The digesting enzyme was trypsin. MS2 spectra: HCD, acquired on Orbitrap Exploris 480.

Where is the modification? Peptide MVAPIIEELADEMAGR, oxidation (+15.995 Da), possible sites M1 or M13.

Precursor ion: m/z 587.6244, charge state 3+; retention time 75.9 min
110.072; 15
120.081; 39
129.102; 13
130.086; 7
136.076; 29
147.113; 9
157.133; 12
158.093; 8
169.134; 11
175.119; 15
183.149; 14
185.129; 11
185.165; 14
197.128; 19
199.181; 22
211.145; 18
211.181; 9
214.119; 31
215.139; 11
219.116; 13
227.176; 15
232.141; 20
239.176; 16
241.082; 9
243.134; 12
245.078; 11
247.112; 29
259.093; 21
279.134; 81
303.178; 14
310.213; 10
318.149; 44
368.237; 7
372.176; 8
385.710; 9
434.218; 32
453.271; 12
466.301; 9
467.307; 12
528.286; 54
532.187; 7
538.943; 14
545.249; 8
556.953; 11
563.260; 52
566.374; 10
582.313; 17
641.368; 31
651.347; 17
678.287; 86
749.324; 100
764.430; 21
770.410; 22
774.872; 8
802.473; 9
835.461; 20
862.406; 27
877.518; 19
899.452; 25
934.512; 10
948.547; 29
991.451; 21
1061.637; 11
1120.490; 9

With the modification at M1, the peptide reads M[Oxidation]VAPIIEELADEMAGR. Ion(s) b5+ at 528.286, y6+ at 678.287 and y7+ at 749.324: match for M1, no match for M13.

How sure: confident
Annotation:
mz,ion
175.119,y1+
232.141,y2+
303.178,y3+
434.218,y4+
563.260,y5+
678.287,y6+
749.324,y7+
862.406,y8+
991.451,y9+
1120.490,y10+
247.112,b2+
318.149,b3+
528.286,b5+
641.368,b6+
770.410,b7+
899.452,b8+
158.093,y1-NH3+
545.249,y5-H2O+
835.461,b8-CH4SO+
219.116,a2+
157.133,int LA-CO
183.149,int PI-CO
185.129,int LA
199.181,int II-CO
211.145,int PI
215.139,int IE-CO
227.176,int II
241.082,int EE-H2O
243.134,int IE
245.078,int DE
259.093,int EE
372.176,int IEE
453.271,int PIIE
582.313,int PIIEE